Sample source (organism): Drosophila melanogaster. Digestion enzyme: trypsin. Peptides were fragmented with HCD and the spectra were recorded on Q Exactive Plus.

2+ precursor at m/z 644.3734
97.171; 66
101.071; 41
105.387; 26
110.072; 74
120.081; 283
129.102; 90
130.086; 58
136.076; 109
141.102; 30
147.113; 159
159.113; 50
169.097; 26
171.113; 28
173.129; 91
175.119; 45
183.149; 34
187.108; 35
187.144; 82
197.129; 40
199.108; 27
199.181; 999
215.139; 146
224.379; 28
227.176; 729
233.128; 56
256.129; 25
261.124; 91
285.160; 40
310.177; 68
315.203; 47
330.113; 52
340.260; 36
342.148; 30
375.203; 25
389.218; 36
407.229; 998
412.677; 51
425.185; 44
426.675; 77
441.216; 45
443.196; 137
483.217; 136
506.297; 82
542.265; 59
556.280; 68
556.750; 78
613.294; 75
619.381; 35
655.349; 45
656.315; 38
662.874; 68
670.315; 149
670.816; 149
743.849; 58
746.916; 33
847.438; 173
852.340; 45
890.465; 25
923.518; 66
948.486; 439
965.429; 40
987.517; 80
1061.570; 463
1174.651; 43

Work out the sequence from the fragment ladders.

The neutral mass of the precursor (m/z 644.3734, 2+) is 1286.732 Da.

y series | from C-terminus | start H2O + H+ (19.018):
y1 147.113: +128.095 = K
y2 310.177: +163.064 = Y
y3 407.229: +97.052 = P
y4 506.297: +99.068 = V
y5 619.381: +113.084 = L/I
y6 847.438: +228.057 = C(+125.05)
y7 948.486: +101.048 = T
y8 1061.570: +113.084 = L/I
y9 1174.651: +113.081 = L/I
Subtract the last y ion from the whole peptide (MH+): 113.09 = L/I

b series (read from the N-terminus; start 1.007, a proton):
b2 227.176: +226.169 = tentatively L/I + L/I
b3 340.260: +113.084 = L/I

matched_peptide = LLITC(nem)LVPYK; calculated_mass = 1286.731 Da. The steps do not tell L from I, so the letters chosen there are not shown by the ladders.

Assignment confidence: very strong, 99%
Ions assigned: 129.102 y1-H2O; 130.086 y1-NH3; 136.076 Imm-Y; 147.113 y1; 187.144 internal IT-CO; 197.129 internal VP; 199.181 a2; 215.139 internal IT; 227.176 b2; 233.128 internal PY-CO; 261.124 internal PY; 310.177 y2; 330.113 internal TC(nem); 340.260 b3; 342.148 internal C(nem)L; 389.218 y3-H2O; 407.229 y3; 425.185 internal ITC(nem)-H2O; 441.216 internal C(nem)LV; 443.196 internal ITC(nem); 506.297 y4; 542.265 internal TC(nem)LV; 556.280 internal LITC(nem); 619.381 y5; 847.438 y6; 948.486 y7; 1061.570 y8; 1174.651 y9